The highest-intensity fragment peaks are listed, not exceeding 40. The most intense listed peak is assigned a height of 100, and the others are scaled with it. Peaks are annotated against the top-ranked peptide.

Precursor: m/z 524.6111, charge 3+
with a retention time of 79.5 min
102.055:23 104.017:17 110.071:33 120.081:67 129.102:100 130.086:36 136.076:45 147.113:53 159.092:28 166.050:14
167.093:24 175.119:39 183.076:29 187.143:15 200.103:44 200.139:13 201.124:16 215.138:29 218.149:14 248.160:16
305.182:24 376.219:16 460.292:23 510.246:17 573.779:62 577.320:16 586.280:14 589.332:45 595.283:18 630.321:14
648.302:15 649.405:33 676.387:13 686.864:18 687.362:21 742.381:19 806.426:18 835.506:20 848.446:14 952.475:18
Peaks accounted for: 147.113 -> y1 +K; 218.149 -> y2 +A; 305.182 -> y3 +S; 376.219 -> y4 +A; 952.475 -> y9; 573.779 -> y10++ +H(cam); 630.321 -> y11++ +I; 686.864 -> y12++ +I; 200.103 -> b2 +AQ; 129.102 -> y1-H2O; 130.086 -> y1-NH3; 200.139 -> y2-H2O; 201.124 -> y2-NH3; 742.381 -> y13-NH3++; 183.076 -> b2-NH3; 110.071 -> immonium H; 120.081 -> immonium F; 687.362 -> y12++ iso1
Interpretation: AQIIH(cam)DSFNLASAK
Est. probability: 90%
Formula: C69H110N20O22
Calculated monoisotopic mass: 1570.8104 Da
Precursor error: +0.7 ppm
Matched intensity: 55%
Bond coverage: 8 of 13
Species: Mus musculus
Observed mass: 1570.811 Da
Order taken from the database: A1-Q2, D6-L10

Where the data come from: The analysed material came from Mus musculus. Enzyme used for proteolysis: trypsin.